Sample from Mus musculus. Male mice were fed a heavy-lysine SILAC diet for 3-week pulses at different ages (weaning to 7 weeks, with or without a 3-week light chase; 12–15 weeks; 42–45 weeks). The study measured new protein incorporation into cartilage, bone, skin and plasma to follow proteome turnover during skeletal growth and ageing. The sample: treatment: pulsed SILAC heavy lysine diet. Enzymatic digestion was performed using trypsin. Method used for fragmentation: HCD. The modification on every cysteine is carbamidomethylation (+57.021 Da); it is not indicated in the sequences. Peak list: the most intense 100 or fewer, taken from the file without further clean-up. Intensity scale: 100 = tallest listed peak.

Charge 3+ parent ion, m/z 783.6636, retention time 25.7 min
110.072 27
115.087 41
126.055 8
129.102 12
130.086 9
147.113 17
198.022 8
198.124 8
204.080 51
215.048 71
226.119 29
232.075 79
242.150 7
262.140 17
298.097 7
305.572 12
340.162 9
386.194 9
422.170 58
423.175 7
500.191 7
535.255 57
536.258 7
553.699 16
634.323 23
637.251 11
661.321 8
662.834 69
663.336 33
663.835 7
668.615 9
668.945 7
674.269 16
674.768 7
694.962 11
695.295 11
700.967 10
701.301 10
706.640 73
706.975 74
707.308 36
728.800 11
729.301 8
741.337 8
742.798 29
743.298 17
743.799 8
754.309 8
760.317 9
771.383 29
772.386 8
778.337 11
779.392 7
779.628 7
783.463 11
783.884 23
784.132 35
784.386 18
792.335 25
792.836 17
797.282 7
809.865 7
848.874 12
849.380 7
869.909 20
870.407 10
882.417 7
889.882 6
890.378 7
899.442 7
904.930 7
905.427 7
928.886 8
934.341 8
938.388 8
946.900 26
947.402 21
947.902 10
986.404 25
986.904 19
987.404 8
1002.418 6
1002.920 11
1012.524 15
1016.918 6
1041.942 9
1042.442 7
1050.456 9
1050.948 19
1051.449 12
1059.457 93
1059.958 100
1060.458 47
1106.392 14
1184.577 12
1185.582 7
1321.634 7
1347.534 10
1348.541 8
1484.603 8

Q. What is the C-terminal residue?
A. K, that is, lysine.

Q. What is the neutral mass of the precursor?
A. By the relation M = (m/z − 1.00728) × 3, M is 2347.969 Da.

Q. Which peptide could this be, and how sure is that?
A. ACPQNCHCHGDLQHVICDK (0.99)

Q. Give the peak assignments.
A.
ion	m/z
y17²⁺ iso1	1059.958
y17²⁺	1059.457
b2	232.075
y17³⁺ iso1	706.975
y17³⁺	706.640
y3	422.170
y4	535.255
a2	204.080
y17²⁺ iso2	1060.458
y17³⁺ iso2	707.308
int. PQ	226.119
y6	771.383
H immonium	110.072
y15²⁺	946.900
y5	634.323
y15²⁺ iso1	947.402
y17-NH3²⁺	1050.948
y2	262.140
y1	147.113
y8	1012.524
y17-NH3²⁺ iso1	1051.449
y1-H2O	129.102
y10	1184.577
int. PQNCH	637.251
y16-NH3²⁺ iso1	1002.920
y15²⁺ iso2	947.902
y17-H2O²⁺	1050.456
int. PQN	340.162
y6²⁺	386.194
y1-NH3	130.086
y15-NH3²⁺	938.388
int. PQ-CO	198.124
y12²⁺	741.337
y11²⁺	661.321
y6 iso1	772.386
y4 iso1	536.258
int. CPQN	500.191
y10 iso1	1185.582
y7-NH3	882.417
int. CH	298.097
y14²⁺ iso1	890.378
int. PQNCHC	797.282
int. LQ	242.150
y3 iso1	423.175
y11	1321.634
y13²⁺	809.865
y7	899.442
y14²⁺	889.882
y16-NH3²⁺	1002.418